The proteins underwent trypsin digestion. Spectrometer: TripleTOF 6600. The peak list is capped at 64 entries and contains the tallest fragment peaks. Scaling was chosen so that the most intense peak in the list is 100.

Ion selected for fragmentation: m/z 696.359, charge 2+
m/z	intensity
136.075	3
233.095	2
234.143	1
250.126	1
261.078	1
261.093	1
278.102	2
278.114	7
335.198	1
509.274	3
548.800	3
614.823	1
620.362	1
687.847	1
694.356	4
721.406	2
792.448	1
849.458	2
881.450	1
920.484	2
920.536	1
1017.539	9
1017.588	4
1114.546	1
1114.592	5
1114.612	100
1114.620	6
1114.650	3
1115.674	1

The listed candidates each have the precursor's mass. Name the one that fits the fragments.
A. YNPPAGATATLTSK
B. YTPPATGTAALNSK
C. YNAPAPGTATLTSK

Option A: YNPPAGATATLTSK.

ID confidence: high
Ion assignments:
imm. Y 136.075
y2+ 234.143
b2+ 278.114
y3+ 335.198
y11++ 509.274
y12-H2O++ 548.800
y13++ 614.823
y6+ 620.362
precursor-NH3++ 687.847
y7+ 721.406
y8+ 792.448
y9+ 849.458
y11+ 1017.539
y12+ 1114.612